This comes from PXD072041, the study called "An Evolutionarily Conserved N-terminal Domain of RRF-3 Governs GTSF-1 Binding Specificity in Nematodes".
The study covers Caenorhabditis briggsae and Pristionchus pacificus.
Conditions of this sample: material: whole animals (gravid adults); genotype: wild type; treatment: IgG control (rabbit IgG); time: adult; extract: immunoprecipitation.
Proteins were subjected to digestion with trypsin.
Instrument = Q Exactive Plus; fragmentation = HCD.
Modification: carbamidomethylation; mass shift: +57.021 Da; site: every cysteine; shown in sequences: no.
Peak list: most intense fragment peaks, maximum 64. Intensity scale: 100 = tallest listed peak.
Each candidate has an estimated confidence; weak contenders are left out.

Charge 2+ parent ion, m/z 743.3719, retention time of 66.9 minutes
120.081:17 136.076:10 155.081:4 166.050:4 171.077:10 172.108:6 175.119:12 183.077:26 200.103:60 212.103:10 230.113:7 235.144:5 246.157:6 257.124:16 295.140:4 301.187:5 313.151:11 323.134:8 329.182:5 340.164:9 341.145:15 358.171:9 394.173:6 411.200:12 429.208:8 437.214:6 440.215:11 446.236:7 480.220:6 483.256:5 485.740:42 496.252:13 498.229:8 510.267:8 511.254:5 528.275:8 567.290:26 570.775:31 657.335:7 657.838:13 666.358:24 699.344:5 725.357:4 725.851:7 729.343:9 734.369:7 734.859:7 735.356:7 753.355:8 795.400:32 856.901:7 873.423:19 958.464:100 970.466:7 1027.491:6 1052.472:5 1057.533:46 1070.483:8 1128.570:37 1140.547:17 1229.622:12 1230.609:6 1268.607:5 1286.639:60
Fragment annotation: 175.119 [y1 +R], 246.157 [y2 +A], 496.252 [y4 +SY], 567.290 [y5 +A], 666.358 [y6 +V], 795.400 [y7 +E], 958.464 [y8 +Y], 1057.533 [y9 +V], 1128.570 [y10 +A], 1229.622 [y11 +T], 1286.639 [y12 +G], 200.103 [b2 +AQ], 257.124 [b3 +G], 358.171 [b4 +T], 429.208 [b5 +A], 528.275 [b6 +V], 699.344 [y13-17^2], 183.077 [b2-17], 340.164 [b4-18], 341.145 [b4-17], 411.200 [b5-18], 510.267 [b6-18], 511.254 [b6-17], 172.108 [a2], 734.369 [prec-18^2], 734.859 [prec-17^2], 212.103 [internal GTA-18], 230.113 [internal GTA], 329.182 [internal GTAV], 136.076 [imm Y], 735.356 [prec-17^2 M+1]
Hits: {"AQGTAVYEVASYAR": "99%"}
Mods: none; Chemical formula: C65H100N18O22; Error: +2.2 ppm; Explained intensity: 66%; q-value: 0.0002; From protein: Inosine-5'-monophosphate dehydrogenase (WBGene00095074, A0A2A6CAQ1); Measured neutral mass: 1484.729 Da; Residues whose order the peaks leave open: A1-Q2, S11-Y12